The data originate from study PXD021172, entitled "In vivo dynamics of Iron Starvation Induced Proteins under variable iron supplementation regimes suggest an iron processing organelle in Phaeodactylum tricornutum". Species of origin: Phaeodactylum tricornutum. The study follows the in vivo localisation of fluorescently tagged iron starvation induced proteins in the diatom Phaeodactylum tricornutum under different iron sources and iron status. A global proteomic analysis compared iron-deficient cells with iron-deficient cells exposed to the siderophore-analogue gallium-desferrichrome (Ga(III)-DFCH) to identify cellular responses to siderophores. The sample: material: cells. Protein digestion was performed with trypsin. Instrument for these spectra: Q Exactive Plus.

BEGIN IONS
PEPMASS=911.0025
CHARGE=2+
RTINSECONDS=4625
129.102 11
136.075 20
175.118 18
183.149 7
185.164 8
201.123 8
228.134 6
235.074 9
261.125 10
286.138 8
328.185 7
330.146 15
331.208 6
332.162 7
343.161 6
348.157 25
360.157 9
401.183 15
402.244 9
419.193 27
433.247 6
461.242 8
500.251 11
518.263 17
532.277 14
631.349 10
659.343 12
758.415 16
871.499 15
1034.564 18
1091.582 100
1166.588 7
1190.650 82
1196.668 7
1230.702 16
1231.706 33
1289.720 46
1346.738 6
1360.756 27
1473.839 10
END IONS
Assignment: ISM(ox)LAVVGYLVQEAGVR (0.99)
Modifications: oxidation on M3 | Calculated mass: 1819.9866 Da | Intensity explained: 76% | Bond coverage: 13 of 16 | Measured neutral mass: 1819.990 Da
Fragment annotation: 136.075 -> immonium Y, 175.118 -> y1, 201.123 -> b2, 228.134 -> internal-VQ, 235.074 -> internal-SM(ox), 261.125 -> internal-M(ox)L, 330.146 -> b3-H2O, 331.208 -> y3, 332.162 -> internal-M(ox)LA, 348.157 -> b3, 402.244 -> y4, 419.193 -> internal-SM(ox)LA, 433.247 -> a4, 461.242 -> b4, 532.277 -> b5, 631.349 -> b6, 659.343 -> y6, 758.415 -> y7, 871.499 -> y8, 1034.564 -> y9, 1091.582 -> y10, 1190.650 -> y11, 1289.720 -> y12, 1360.756 -> y13, 1473.839 -> y14